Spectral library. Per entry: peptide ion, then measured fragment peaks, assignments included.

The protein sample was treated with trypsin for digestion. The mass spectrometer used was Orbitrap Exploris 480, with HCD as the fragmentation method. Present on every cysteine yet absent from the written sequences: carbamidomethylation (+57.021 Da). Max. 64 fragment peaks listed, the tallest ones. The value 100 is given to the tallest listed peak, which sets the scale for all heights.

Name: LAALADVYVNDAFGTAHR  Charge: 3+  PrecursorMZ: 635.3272
```
- 110.07(5) = imm. H
- 120.08(14) = imm. F
- 129.10(7)
- 129.73(4)
- 136.08(36) = imm. Y
- 157.13(57) = a_2
- 159.09(9)
- 162.62(4)
- 175.12(15) = y_1
- 185.13(100) = b_2
- 187.07(6) = internal AD
- 187.11(5) = internal DV-CO
- 211.14(6)
- 212.71(4)
- 215.10(4) = internal DV
- 219.08(4)
- 235.14(13) = internal VY-CO
- 244.17(4)
- 256.17(57) = b_3
- 263.14(10) = internal VY
- 276.48(4)
- 286.14(15) = internal ADV
- 300.15(12) = internal LAD
- 304.13(10)
- 312.18(6) = y_2
- 327.20(7) = internal AALA
- 369.25(6) = b_4
- 371.19(14) = y_7-H2O++
- 378.16(7) = internal DVY
- 383.21(6) = y_3
- 395.26(5)
- 399.22(6) = internal LADV
- 421.21(5)
- 442.27(4)
- 449.20(8) = internal ADVY
- 484.26(9) = y_4
- 541.28(26) = y_5
- 544.27(6) = y_10++
- 623.14(4)
- 625.80(11) = y_11++
- 654.38(8) = b_7
- 658.78(4)
- 688.35(28) = y_6
- 732.84(5) = y_13++
- 759.39(34) = y_7
- 768.37(6) = y_14++
- 874.41(20) = y_8
- 935.91(4)
- 971.44(8)
- 988.46(67) = y_9
- 1087.52(38) = y_10
- 1250.59(32) = y_11
- 1592.34(5)
```
Match confidence: confident

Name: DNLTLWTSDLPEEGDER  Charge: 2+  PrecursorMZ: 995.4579
```
- 110.07(13)
- 120.08(24)
- 136.08(9)
- 159.09(12) = imm. W
- 175.12(17) = y_1
- 186.09(9)
- 212.10(8)
- 215.14(10) = internal LT
- 226.12(5)
- 228.13(5) = internal NL
- 230.08(48) = b_2
- 240.10(7)
- 299.17(4)
- 303.18(5)
- 304.16(34) = y_2
- 311.17(5)
- 315.17(6) = a_3
- 341.15(6)
- 343.16(21) = b_3
- 399.19(4)
- 409.17(15)
- 426.20(64) = b_4-H2O
- 444.21(23) = b_4
- 461.21(5)
- 476.21(11) = y_4
- 494.26(5)
- 503.26(5)
- 511.29(5)
- 522.25(10)
- 539.28(35) = b_5-H2O
- 540.27(6)
- 557.29(9) = b_5
- 588.83(5)
- 605.25(8) = y_5
- 726.35(9) = b_6-NH3
- 743.37(11) = b_6
- 755.86(4)
- 814.32(4) = y_7-NH3
- 831.35(91) = y_7
- 844.42(5) = b_7
- 866.78(7)
- 867.12(5)
- 891.11(9)
- 891.44(9)
- 914.79(5)
- 915.12(7)
- 928.46(6)
- 944.43(41) = y_8
- 989.83(6)
- 990.16(4)
- 1016.48(6)
- 1059.46(19) = y_9
- 1115.54(4)
- 1116.55(6)
- 1146.49(53) = y_10
- 1158.57(5)
- 1176.65(5)
- 1247.54(99) = y_11
- 1253.60(6)
- 1299.66(6)
- 1415.60(7) = y_12-H2O
- 1433.61(100) = y_12
- 1546.70(31) = y_13
- 1647.74(14) = y_14
```
Match confidence: confident